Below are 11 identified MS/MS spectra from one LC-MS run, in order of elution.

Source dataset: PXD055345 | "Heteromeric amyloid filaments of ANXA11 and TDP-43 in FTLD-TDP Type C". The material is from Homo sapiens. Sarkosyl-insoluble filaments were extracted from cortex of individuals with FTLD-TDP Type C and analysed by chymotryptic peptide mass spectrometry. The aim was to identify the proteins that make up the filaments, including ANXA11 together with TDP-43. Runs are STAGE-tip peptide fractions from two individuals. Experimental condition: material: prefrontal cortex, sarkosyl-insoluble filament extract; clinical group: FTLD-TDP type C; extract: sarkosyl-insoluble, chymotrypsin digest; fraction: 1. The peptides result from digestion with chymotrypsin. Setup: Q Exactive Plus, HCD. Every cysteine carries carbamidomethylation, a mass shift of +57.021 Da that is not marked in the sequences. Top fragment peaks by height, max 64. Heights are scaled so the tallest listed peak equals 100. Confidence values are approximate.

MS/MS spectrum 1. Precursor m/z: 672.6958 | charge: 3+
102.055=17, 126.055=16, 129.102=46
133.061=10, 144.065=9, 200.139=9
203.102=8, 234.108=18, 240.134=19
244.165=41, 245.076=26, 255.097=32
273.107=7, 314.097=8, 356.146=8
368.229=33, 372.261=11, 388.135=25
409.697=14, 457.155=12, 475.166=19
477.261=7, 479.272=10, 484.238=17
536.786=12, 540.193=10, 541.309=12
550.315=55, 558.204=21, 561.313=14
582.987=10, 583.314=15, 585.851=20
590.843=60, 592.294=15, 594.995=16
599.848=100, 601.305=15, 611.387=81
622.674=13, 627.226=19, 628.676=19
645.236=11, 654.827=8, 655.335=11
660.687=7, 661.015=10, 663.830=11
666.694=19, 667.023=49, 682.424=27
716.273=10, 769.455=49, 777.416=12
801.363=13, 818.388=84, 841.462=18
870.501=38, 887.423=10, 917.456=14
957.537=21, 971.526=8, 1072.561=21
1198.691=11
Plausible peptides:
- ERAKISQGTKVPEEKTTN | 0.90
Modifications: none; Error: +0.4 ppm; Cleavage: one end was not made by the enzyme
Ion assignments:
ion	m/z
a1	102.055
y1	133.061
y2	234.108
internal PEE	356.146
y7^2+	409.697
b9-H2O^2+	477.261
internal PEEK	484.238
b10-H2O^2+	541.309
b10^2+	550.315
b11-H2O^2+	590.843
y5	592.294
b11^2+	599.848
p-H2O^3+	666.694
p-NH3^3+	667.023
b14^2+	777.416
y7-NH3	801.363
y7	818.388
b15^2+	841.462
y8	917.456
b9	971.526
b11	1198.691

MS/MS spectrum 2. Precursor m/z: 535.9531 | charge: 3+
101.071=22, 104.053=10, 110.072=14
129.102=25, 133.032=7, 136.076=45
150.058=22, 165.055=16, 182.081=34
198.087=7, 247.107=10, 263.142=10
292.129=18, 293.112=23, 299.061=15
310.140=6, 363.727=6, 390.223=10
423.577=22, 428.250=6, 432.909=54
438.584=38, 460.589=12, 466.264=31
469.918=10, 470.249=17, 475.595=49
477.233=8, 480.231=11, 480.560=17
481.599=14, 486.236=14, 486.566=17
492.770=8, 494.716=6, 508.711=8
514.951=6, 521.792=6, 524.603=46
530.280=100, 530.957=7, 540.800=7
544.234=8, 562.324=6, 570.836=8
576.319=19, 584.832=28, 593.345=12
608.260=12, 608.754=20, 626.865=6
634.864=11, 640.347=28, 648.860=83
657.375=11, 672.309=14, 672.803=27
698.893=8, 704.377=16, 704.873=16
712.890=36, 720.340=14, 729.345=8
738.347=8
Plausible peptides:
- RRKEREELAQQY | 0.99
Modifications: none; Error: -0.5 ppm; Cleavage: one end was not made by the enzyme
Ion assignments:
ion	m/z
imm. Q	101.071
imm. Y	136.076
y1	182.081
y2-H2O	292.129
y2-NH3	293.112
y2	310.140
b5^2+	363.727
b6^2+	428.250
b7^2+	492.770
p-NH3^3+	530.280
b8-NH3^2+	540.800
internal EREE	544.234
b9-NH3^2+	576.319
b9^2+	584.832
b10-NH3^2+	640.347
b10^2+	648.860
b11-NH3^2+	704.377
b11-NH3^2+ isotope	704.873
b11^2+	712.890

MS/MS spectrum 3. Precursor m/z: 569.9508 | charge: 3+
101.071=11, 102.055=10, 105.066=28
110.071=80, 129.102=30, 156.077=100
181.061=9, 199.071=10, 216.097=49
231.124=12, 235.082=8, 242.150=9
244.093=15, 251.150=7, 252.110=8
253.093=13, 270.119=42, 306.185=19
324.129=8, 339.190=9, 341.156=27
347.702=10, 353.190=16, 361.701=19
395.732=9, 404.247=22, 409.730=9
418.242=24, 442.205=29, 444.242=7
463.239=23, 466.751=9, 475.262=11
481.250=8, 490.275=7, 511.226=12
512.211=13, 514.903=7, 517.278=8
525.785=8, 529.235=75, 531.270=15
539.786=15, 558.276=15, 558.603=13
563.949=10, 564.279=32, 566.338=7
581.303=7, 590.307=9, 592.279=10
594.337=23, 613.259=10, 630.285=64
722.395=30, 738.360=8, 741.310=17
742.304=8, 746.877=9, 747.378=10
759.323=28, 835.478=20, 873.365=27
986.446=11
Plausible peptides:
- SQKHLQLNETSTANH | 0.99
Modifications: none; Error: -1.8 ppm; Cleavage: one end was not made by the enzyme
Ion assignments:
ion	m/z
imm. Q	101.071
imm. E	102.055
imm. H	110.071
y1	156.077
b2-NH3	199.071
b2	216.097
internal LQ	242.150
internal NE	244.093
internal HL	251.150
y2-H2O	252.110
y2-NH3	253.093
y2	270.119
y3-NH3	324.129
y3	341.156
b6-NH3^2+	353.190
b6^2+	361.701
b7-NH3^2+	409.730
b7^2+	418.242
y4	442.205
b4-H2O	463.239
b8-NH3^2+	466.751
b8^2+	475.262
b4	481.250
y5-H2O	511.226
y5-NH3	512.211
y5	529.235
b9-NH3^2+	531.270
b9^2+	539.786
p-H2O^3+	563.949
p-NH3^3+	564.279
a5	566.338
b10-H2O^2+	581.303
b10^2+	590.307
b5	594.337
y6-NH3	613.259
y6	630.285
b6	722.395
y13-NH3^2+	738.360
y7-H2O	741.310
y7-NH3	742.304
y13^2+	746.877
y13^2+ isotope	747.378
y7	759.323
b7	835.478
y8	873.365
y9	986.446

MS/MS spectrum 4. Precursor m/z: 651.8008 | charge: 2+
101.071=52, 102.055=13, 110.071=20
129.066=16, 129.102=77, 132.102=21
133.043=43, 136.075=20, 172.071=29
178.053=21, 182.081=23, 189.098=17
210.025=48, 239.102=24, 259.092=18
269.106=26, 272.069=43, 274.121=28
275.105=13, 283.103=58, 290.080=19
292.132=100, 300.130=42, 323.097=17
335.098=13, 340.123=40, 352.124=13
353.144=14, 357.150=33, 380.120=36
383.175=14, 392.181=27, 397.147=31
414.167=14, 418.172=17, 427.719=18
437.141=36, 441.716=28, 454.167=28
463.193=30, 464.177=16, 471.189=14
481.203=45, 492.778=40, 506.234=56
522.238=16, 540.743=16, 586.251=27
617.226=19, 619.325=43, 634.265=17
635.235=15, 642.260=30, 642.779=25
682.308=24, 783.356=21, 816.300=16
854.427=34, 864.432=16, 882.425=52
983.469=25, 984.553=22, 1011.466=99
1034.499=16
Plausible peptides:
- MHRQETVECL | 0.99
Modifications: only the fixed ones; Error: +1.1 ppm; Cleavage: one end was not made by the enzyme
Ion assignments:
ion	m/z
imm. Q	101.071
imm. E	102.055
imm. H	110.071
y1	132.102
imm. C(cam)	133.043
b2	269.106
y2-H2O	274.121
y2	292.132
b6-H2O^2+	383.175
b6^2+	392.181
b7^2+	441.716
b8^2+	506.234
b9^2+	586.251
b5	682.308
b6	783.356
a7	854.427
b7	882.425
a8	983.469
b8	1011.466
y8	1034.499

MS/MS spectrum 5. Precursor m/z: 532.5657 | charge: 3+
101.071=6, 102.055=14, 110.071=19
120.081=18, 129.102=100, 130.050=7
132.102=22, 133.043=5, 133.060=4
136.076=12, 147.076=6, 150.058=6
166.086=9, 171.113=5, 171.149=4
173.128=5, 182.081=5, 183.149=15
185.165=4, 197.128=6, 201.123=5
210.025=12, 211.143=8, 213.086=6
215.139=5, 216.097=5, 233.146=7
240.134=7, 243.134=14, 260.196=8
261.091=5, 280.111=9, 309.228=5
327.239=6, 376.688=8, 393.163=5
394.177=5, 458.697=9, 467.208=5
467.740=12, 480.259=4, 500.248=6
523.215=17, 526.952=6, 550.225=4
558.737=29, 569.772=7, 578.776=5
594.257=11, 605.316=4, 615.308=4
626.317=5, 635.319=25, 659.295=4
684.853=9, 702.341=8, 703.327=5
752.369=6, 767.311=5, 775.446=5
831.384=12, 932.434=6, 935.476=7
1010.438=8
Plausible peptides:
- RDHSYQEEAAM[+15.9949]EL at M+1 | 0.99
Modifications: oxidation on M11
Ion assignments:
ion	m/z
imm. Q	101.071
imm. E	102.055
imm. H	110.071
y1	132.102
imm. Y	136.076
y2-H2O	243.134
b6^2+	394.177
b7^2+	458.697
b8^2+	523.215
b9-NH3^2+	550.225
b9^2+	558.737
b10^2+	594.257
b5	659.295

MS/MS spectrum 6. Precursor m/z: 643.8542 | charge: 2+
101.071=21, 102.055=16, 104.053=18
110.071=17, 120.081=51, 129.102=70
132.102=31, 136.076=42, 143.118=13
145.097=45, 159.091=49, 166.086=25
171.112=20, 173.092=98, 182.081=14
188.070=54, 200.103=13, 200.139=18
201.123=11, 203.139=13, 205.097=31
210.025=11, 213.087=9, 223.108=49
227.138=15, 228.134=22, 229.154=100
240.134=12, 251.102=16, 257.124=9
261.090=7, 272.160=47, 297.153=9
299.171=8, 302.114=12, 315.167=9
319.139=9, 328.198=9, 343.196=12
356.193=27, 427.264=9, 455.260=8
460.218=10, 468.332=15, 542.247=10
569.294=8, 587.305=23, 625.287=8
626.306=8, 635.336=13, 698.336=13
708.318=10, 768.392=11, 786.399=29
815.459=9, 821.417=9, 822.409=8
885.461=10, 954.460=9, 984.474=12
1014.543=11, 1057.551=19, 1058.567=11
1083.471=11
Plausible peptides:
- TAVAQTDLKEPL at M+1 | 0.99
Modifications: none
Ion assignments:
ion	m/z
imm. Q	101.071
imm. E	102.055
y1	132.102
a2	145.097
b2	173.092
y2	229.154
b3	272.160
internal VAQ	299.171
b4	343.196
b11-NH3^2+	569.294
y9	1014.543
b10	1057.551

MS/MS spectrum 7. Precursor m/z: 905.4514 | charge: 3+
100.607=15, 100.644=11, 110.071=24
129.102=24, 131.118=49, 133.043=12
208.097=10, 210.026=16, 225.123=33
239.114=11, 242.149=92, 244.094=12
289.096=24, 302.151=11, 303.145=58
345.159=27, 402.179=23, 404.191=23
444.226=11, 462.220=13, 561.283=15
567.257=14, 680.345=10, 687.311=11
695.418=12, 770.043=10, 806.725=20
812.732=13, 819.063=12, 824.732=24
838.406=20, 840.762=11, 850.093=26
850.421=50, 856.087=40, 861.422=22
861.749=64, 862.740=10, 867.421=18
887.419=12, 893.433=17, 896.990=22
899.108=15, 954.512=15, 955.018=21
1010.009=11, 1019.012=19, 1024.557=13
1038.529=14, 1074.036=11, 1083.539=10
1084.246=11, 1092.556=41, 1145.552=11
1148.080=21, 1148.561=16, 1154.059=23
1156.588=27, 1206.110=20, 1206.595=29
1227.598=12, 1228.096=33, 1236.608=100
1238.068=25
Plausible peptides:
- IQCQFEDLNKRKDTKEIYTHF at M+1 | 0.99
Modifications: only the fixed ones
Ion assignments:
ion	m/z
imm. H	110.071
imm. C(cam)	133.043
b2-NH3	225.123
internal TH	239.114
b2	242.149
internal QC	289.096
y2	303.145
b3	402.179
y3	404.191
y4	567.257
y5	680.345
y19^3+	824.732
b13^2+	838.406
y20^3+	867.421
y14^2+	896.990
p-H2O^3+	899.108
y15^2+	954.512
y15^2+ isotope	955.018
y16-H2O^2+	1010.009
y16^2+	1019.012
y8	1038.529
b17^2+	1074.036
y17-H2O^2+	1083.539
y17^2+	1092.556
y18-NH3^2+	1148.080
y18^2+	1156.588
b19^2+	1206.110
y19-H2O^2+	1227.598
y19-NH3^2+	1228.096
y19^2+	1236.608

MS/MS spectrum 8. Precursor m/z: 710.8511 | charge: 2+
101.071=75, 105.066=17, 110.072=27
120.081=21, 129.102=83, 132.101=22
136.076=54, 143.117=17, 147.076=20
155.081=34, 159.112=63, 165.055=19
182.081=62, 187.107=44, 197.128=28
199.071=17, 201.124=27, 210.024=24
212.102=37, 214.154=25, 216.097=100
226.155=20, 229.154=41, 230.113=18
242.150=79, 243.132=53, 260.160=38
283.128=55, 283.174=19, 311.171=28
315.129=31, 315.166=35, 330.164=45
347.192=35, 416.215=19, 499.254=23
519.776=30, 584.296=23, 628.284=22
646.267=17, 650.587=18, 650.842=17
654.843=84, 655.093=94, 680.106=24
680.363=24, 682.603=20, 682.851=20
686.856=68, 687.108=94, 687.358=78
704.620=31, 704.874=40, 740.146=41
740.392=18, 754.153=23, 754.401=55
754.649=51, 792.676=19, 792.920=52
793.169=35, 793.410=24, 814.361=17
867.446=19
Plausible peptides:
- SVQTTEGEQISQL at M+1 | 0.99
Modifications: none
Ion assignments:
ion	m/z
imm. Q	101.071
y1	132.101
a2	159.112
b2	187.107
y2-H2O	242.150
y2-NH3	243.132
y2	260.160
b3	315.166
y3-NH3	330.164
y3	347.192
b4	416.215
b5-H2O	499.254
b8-H2O	814.361

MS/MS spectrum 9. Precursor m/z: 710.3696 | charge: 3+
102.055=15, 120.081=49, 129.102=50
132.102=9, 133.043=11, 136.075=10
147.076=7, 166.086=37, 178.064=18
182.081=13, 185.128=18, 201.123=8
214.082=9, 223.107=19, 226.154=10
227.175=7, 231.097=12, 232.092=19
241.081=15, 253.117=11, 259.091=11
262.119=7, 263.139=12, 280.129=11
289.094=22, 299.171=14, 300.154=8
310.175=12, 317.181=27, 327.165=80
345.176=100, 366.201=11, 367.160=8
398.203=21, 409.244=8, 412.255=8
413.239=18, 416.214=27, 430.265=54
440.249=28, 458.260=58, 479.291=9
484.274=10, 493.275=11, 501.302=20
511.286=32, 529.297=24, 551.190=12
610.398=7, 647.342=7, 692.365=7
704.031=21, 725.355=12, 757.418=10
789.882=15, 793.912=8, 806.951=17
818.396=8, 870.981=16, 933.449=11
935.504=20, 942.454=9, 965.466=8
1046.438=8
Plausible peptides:
- EEEQVERVGDIEERGKIL at M+1 | 0.90
Modifications: none
Ion assignments:
ion	m/z
a1	102.055
y1	132.102
y2-H2O	227.175
a2	231.097
b2-H2O	241.081
b2	259.091
y8^2+	479.291
p-H2O^3+	704.031
y13^2+	757.418
y14^2+	806.951
y15^2+	870.981
b16-H2O^2+	933.449
y16^2+	935.504
b16^2+	942.454

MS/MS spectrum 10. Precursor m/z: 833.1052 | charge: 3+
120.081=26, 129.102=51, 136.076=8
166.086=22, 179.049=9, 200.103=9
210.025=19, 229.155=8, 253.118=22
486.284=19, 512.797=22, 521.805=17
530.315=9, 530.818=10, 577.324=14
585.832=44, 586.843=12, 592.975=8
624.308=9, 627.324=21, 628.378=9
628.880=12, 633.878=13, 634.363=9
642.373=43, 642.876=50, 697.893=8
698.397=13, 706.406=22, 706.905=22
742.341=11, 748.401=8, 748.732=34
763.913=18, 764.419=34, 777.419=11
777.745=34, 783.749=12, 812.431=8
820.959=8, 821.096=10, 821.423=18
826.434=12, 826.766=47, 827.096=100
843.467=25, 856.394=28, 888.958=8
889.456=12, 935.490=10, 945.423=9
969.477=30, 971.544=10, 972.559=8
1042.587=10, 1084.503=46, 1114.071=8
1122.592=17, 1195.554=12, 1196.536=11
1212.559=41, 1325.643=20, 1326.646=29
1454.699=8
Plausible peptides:
- KSIRTQEKAQLQDLNDRFASF at M+2 | 0.99
Modifications: none
Ion assignments:
ion	m/z
imm. F	120.081
y1	166.086
internal AQ	200.103
y2	253.118
b8^2+	486.284
b9-H2O^2+	512.797
b9^2+	521.805
b10-NH3^2+	577.324
b10^2+	585.832
y5	627.324
b11^2+	642.373
b11^2+ isotope	642.876
b12-NH3^2+	697.893
b12-NH3^2+ isotope	698.397
b12^2+	706.406
b12^2+ isotope	706.905
b13^2+	763.913
b13^2+ isotope	764.419
p-H2O^3+	826.434
p-NH3^3+	826.766
p-NH3^3+ isotope	827.096
b7	843.467
y7	856.394
y8	969.477
y9	1084.503
y10	1212.559
y11	1325.643
y11 isotope	1326.646

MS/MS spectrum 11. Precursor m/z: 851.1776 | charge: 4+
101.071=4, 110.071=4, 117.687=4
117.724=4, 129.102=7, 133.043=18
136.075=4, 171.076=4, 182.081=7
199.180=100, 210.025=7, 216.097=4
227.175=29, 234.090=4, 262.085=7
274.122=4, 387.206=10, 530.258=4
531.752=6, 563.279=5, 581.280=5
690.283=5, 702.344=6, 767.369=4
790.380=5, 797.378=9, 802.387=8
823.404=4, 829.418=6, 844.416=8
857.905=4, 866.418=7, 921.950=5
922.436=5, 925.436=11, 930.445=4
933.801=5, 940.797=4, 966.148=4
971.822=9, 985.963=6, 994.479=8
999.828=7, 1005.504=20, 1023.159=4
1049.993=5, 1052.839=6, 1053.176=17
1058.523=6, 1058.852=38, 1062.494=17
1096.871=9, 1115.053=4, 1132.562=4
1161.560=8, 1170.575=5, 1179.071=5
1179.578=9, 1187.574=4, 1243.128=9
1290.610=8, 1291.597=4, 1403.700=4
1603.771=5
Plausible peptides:
- IICTNTNVKQLQQQQAELEVHQRDGLSSY at M+1 | 0.90
Modifications: only the fixed ones
Ion assignments:
ion	m/z
imm. Q	101.071
imm. H	110.071
imm. C(cam)	133.043
imm. Y	136.075
y1	182.081
a2	199.180
internal TN	216.097
b2	227.175
internal CT-CO	234.090
internal CT	262.085
internal IC	274.122
b3	387.206
y9^2+	531.752
y10^2+	581.280
y12^2+	702.344
y7	797.378
y14^2+	802.387
y15-NH3^2+	857.905
y15^2+	866.418
y16-NH3^2+	921.950
y8	925.436
y16^2+	930.445
y24^3+	933.801
y25^3+	971.822
y17-NH3^2+	985.963
y17^2+	994.479
y26^3+	1005.504
y18-NH3^2+	1049.993
y18^2+	1058.523
y27^3+	1058.852
y9	1062.494
y19^2+	1115.053
y10	1161.560
y20-NH3^2+	1170.575
y20^2+	1179.071
y20^2+ isotope	1179.578
y21^2+	1243.128
y11	1290.610
y12	1403.700
y14	1603.771